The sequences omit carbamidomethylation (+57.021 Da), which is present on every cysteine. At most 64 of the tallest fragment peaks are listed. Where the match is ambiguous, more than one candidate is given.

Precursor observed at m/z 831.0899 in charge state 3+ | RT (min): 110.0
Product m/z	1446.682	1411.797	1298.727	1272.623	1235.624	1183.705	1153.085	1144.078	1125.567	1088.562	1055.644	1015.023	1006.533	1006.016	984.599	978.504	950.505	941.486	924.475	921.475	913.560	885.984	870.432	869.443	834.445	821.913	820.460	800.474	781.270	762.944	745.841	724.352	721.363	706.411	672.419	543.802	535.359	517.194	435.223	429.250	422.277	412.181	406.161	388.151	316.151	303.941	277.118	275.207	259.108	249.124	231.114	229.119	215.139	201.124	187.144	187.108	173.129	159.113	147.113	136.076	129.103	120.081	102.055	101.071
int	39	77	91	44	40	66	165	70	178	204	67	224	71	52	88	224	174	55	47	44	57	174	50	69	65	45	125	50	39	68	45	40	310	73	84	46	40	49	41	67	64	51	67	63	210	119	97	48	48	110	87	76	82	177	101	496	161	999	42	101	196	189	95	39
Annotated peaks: imm(Q) at 101.071 | imm(E) at 102.055 | imm(F) at 120.081 | y1-H2O at 129.103 | y1 at 147.113 | a2 at 159.113 | b2 at 187.108 | int(VE-CO) at 201.124 | int(VE) at 229.119 | int(EF-CO) at 249.124 | int(EF-H2O) at 259.108 | y2 at 275.207 | int(EF) at 277.118 | b3 at 316.151 | int(EFE-H2O) at 388.151 | int(EFE) at 406.161 | y3 at 422.277 | y4 at 535.359 | y5 at 672.419 | y12^2 at 706.411 | y13^2 at 762.944 | y6 at 800.474 | y14^2 at 820.460 | y15^2 at 885.984 | y7 at 913.560 | y16-H2O^2 at 941.486 | y16^2 at 950.505 | y8 at 984.599 | y17-H2O^2 at 1006.016 | y17^2 at 1015.023 | y9 at 1055.644 | y18^2 at 1088.562 | y19-H2O^2 at 1144.078 | y19^2 at 1153.085 | y10 at 1183.705 | y11 at 1298.727 | y12 at 1411.797
Proposed peptide: SVEFEEMDILDQAALQHLFKK - almost certain, 99%
PTMs: none; Error: +0.6 ppm; Explained intensity: 69%; Taxon: Mus musculus
Probably co-isolated: TLSSFFGSLPGFSSAR/2 at m/z 830.92, with b2 at 215.139 | y7 at 721.363 | y8 at 834.445 | y9 at 921.475 | y10 at 978.504 | y11 at 1125.567

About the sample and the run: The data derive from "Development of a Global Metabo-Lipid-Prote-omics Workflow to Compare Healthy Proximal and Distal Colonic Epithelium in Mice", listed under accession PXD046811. The sample was taken from Mus musculus. Conditions of this sample: genotype: wild type; health: healthy. Enzyme: trypsin. Fragmentation: HCD; instrument: Q Exactive HF-X.